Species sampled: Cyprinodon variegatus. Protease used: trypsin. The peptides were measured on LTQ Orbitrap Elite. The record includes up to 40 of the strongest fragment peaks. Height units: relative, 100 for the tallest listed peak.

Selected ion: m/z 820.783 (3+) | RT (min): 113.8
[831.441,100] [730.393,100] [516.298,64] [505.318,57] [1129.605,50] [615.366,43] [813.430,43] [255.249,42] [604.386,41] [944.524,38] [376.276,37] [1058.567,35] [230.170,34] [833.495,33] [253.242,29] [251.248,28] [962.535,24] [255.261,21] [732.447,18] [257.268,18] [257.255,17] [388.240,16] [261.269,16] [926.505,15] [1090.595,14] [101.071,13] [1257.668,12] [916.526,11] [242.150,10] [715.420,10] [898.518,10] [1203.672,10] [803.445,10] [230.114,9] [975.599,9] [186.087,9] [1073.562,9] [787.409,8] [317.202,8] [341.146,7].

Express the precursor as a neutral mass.
First m/z − 1.00728, then × 3: 2459.327 Da.

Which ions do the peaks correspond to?
y1 376.276
y2 505.318
y3 604.386
y4 732.447
y5 833.495
y6 962.535
y7 1090.595
y8 1203.672
b1 317.202
b2 388.240
b3 516.298
b4 615.366
b5 730.393
b6 831.441
b7 944.524
b8 1058.567
b9 1129.605
b10 1257.668
y4-17 715.420
y7-17 1073.562
b6-18 813.430
b7-18 926.505
a6 803.445
a7 916.526
internal-NA 186.087
internal-TQ 230.114
internal-QL 242.150
Imm-Q 101.071
whole tag 230.170

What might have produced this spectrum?
[+229.1629]-SAQVDTLNAQLQETQVEK[+229.1629], near certain